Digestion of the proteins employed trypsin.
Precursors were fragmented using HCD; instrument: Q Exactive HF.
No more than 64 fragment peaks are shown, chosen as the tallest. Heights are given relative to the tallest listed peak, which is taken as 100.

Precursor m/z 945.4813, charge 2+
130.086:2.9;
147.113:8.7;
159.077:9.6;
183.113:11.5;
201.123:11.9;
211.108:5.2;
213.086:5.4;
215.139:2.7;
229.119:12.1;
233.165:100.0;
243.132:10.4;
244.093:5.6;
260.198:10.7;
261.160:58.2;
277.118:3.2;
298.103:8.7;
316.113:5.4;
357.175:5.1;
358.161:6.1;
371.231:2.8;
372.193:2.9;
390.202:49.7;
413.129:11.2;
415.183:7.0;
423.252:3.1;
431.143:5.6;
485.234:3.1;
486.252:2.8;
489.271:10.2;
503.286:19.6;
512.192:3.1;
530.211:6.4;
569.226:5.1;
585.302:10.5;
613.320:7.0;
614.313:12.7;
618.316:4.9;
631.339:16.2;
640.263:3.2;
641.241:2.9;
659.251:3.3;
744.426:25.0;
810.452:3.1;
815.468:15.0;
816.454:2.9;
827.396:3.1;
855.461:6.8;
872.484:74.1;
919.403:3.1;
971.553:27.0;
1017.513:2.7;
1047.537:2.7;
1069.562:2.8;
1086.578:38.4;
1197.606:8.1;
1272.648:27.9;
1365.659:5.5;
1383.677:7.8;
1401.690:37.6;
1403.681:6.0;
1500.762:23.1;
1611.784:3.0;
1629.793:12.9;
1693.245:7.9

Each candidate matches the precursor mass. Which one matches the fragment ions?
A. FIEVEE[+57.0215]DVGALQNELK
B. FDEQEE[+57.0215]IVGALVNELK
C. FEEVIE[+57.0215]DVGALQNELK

It is A, FIEVEE[+57.0215]DVGALQNELK. Counting the matched b and y ions gives 18 for A, 3 for B and 13 for C.

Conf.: 0.90
Peak identities: 147.113 y1 | 260.198 y2 | 503.286 y4 | 631.339 y5 | 744.426 y6 | 815.468 y7 | 872.484 y8 | 971.553 y9 | 1086.578 y10 | 1272.648 y11 | 1401.690 y12 | 1500.762 y13 | 1629.793 y14 | 261.160 b2 | 390.202 b3 | 489.271 b4 | 618.316 b5 | 919.403 b7 | 130.086 y1-17 | 371.231 y3-18 | 486.252 y4-17 | 614.313 y5-17 | 855.461 y8-17 | 1069.562 y10-17 | 1383.677 y12-18 | 1611.784 y14-18 | 372.193 b3-18 | 233.165 a2 | 201.123 internal EV-28 | 211.108 internal EV-18 | 215.139 internal IE-28 | 229.119 internal EV | 243.132 internal IE | 244.093 internal NE | 298.103 internal EE[+57.0215]-18 | 316.113 internal EE[+57.0215] | 357.175 internal NEL | 358.161 internal EVE | 413.129 internal EE[+57.0215]D-18 | 415.183 internal VEE[+57.0215] | 431.143 internal EE[+57.0215]D | 485.234 internal LQNE | 530.211 internal VEE[+57.0215]D